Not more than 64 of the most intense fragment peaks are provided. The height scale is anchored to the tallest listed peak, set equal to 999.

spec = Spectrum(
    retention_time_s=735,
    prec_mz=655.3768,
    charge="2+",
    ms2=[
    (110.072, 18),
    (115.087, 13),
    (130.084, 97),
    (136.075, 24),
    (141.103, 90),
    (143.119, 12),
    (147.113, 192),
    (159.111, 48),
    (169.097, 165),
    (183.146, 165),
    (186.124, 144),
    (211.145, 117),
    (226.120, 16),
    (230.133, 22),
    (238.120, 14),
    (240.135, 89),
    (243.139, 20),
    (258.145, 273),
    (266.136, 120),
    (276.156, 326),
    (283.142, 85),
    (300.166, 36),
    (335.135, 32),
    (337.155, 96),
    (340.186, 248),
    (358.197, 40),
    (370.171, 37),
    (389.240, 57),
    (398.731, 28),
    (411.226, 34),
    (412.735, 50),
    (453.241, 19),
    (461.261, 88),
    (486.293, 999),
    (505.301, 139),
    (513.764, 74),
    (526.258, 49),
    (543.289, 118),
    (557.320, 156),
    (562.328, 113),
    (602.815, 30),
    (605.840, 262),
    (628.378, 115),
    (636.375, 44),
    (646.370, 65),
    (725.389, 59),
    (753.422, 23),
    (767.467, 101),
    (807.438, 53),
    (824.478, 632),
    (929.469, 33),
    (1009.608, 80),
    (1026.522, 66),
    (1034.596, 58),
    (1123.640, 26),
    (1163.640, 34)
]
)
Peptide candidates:
#1 VSNK[+57.0215]GLPAPIEK [leaning]
Fragment assignments: 130.084 [y1-NH3+], 147.113 [y1+], 159.111 [a2+], 169.097 [b2-H2O+], 211.145 [internal LP], 258.145 [y2-H2O+], 276.156 [y2+], 283.142 [b3-H2O+], 300.166 [internal NK[+57.0215]], 340.186 [internal PIE], 389.240 [y3+], 411.226 [internal APIE], 412.735 [b8++], 461.261 [b9++], 486.293 [y4+], 505.301 [y9++], 526.258 [b5-NH3+], 543.289 [b5+], 562.328 [y10++], 605.840 [y11++], 636.375 [y6-H2O+], 646.370 [precursor-H2O++], 753.422 [b7+], 767.467 [y7+], 807.438 [b8-NH3+], 1009.608 [y9+], 1034.596 [b10+], 1123.640 [y10+], 1163.640 [b11+]

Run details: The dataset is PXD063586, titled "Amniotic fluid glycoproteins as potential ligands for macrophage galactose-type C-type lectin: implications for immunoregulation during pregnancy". Material from Homo sapiens was analysed. The sample: material: amniotic fluid. The digest was prepared with trypsin. Instrument used: Orbitrap Exploris 480.